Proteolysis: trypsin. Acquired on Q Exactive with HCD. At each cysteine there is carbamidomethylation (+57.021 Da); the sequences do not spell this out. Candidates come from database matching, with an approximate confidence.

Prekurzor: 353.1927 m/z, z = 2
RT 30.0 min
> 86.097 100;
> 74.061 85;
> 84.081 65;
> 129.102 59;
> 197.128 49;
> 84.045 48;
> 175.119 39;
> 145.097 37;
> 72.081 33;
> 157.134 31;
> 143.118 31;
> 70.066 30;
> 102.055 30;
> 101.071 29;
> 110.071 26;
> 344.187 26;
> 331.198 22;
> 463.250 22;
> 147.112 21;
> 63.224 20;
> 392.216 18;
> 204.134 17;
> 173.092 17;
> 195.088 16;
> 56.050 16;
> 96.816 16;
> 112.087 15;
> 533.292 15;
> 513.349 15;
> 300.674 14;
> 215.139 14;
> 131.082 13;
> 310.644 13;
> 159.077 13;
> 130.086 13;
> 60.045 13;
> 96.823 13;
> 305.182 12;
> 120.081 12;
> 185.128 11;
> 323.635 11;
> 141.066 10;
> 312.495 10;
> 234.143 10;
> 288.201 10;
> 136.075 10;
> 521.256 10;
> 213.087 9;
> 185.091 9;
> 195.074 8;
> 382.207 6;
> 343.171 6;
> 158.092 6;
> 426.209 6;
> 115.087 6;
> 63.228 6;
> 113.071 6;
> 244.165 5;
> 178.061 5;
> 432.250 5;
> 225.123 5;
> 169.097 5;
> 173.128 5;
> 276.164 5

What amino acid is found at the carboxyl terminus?
Residue: lysine (K).

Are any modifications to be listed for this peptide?
No, none to report.

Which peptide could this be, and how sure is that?
TATTPSK
Assignment confidence: 98%
Next best: none found

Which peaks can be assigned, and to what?
74.061: a1, 84.081: immonium K-NH3, 129.102: y1-H2O, 145.097: a2, 70.066: immonium P, 344.187: precursor-H2O 2+, 331.198: y3, 147.112: y1, 173.092: b2, 533.292: y5, 130.086: y1-NH3, 60.045: immonium S, 234.143: y2, 432.250: y4